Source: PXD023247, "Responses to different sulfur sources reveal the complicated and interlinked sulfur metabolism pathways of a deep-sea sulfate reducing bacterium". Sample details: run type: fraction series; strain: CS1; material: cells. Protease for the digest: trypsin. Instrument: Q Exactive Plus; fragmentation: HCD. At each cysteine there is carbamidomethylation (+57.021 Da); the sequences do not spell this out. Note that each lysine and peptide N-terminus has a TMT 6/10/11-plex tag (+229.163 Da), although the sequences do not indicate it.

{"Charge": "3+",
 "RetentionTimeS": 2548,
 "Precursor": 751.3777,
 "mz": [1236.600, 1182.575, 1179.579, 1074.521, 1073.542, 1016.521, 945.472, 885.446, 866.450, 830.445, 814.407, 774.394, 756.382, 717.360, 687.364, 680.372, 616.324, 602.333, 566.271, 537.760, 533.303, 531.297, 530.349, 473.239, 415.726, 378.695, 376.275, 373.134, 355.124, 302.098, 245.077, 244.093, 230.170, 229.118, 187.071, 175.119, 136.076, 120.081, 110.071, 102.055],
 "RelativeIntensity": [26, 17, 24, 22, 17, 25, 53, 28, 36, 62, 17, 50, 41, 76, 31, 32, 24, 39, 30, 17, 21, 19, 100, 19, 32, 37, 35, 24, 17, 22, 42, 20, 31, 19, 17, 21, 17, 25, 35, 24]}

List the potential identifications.
NGSQASIEGPSEWFTGTVR, near certain

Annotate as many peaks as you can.
imm. E = 102.055; imm. F = 120.081; y1 = 175.119; intact tag = 230.170; y5 = 533.303; b4 = 616.324; y6 = 680.372; b5 = 687.364; b6-H2O = 756.382; b6 = 774.394; y7 = 866.450; b8 = 1016.521; b9 = 1073.542; y10 = 1179.579; y11 = 1236.600